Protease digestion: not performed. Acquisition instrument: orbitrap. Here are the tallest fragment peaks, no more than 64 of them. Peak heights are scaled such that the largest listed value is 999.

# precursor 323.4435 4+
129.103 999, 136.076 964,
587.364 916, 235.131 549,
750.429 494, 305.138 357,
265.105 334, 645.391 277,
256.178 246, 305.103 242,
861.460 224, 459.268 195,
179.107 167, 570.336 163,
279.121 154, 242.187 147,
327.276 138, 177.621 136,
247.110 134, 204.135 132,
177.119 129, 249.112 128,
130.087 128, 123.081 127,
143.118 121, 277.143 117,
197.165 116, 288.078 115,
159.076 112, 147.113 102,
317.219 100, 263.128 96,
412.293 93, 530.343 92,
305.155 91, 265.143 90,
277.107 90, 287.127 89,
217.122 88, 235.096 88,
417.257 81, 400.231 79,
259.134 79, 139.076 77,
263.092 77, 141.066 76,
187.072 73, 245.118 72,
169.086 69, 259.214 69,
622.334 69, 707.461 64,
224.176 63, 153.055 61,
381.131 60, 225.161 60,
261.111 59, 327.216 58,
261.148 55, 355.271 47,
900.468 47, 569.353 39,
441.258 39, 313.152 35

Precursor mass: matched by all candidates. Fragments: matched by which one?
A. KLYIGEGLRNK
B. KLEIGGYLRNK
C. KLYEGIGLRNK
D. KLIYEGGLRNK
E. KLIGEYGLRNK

It's E: KLIGEYGLRNK. Number of matched b and y ions: 5 for A, 5 for B, 5 for C, 6 for D and 8 for E.

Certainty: confident, 99%
Fragment matches:
y1 147.113
y3 417.257
y4 530.343
y5 587.364
y6 750.429
b2 242.187
b3 355.271
b4 412.293
y1-H2O 129.103
y1-NH3 130.087
y3-NH3 400.231
y5-NH3 570.336
y7-H2O 861.460
b2-H2O 224.176
b2-NH3 225.161
a3 327.276
internal GLR 327.216
internal GLRN 441.258
imm(Y) 136.076